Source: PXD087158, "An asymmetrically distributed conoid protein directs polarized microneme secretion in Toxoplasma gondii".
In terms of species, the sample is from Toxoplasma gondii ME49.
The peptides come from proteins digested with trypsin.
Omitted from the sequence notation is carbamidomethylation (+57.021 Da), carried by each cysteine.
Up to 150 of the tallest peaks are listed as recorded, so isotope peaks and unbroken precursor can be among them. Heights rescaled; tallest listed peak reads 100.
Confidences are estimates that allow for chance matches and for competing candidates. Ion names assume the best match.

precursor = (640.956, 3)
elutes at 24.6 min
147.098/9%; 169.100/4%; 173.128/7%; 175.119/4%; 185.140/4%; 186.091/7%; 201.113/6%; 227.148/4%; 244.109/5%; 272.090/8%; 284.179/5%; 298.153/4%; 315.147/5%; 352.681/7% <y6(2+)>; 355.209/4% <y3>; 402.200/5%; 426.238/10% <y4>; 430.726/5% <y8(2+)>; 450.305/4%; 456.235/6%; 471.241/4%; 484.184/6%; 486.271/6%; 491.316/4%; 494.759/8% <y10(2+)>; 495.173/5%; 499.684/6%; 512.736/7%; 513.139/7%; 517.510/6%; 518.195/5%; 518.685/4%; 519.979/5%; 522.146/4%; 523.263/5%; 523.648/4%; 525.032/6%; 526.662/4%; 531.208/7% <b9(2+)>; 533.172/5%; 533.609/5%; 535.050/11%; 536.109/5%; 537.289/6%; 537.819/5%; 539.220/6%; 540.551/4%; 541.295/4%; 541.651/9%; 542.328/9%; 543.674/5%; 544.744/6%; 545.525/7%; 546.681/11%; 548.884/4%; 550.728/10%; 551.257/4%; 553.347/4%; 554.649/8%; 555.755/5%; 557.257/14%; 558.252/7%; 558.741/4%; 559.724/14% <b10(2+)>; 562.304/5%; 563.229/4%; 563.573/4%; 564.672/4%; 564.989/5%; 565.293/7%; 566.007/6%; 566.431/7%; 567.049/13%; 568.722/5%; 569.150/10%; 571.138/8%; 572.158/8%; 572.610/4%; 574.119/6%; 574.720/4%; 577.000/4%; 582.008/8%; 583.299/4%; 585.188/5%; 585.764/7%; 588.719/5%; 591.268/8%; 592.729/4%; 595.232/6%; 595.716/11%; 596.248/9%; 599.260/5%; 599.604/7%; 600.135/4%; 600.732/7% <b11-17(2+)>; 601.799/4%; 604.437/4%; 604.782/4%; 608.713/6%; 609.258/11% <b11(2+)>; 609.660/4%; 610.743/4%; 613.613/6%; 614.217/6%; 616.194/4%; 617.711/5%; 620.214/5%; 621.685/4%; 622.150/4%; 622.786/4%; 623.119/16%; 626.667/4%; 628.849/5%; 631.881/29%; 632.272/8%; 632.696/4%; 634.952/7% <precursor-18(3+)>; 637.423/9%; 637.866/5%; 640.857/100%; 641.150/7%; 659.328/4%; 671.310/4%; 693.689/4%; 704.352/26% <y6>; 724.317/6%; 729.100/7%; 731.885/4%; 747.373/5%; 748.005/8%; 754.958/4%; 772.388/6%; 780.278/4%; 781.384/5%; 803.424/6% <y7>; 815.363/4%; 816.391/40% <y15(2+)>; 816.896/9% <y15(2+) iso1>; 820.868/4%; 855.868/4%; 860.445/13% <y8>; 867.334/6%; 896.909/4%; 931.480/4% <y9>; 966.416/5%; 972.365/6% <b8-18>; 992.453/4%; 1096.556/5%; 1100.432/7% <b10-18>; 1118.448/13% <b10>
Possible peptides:
- ECPRETCGAGVFMAAHK [strong]
Theoretical neutral mass: 1919.8441 Da
Share of listed intensity explained: 19%
Backbone bonds with an ion: 8 of 16
Protein match: Ribosomal-ubiquitin protein RPS27A (RPS27A, A0A125YIT7)
Position in protein: 120-136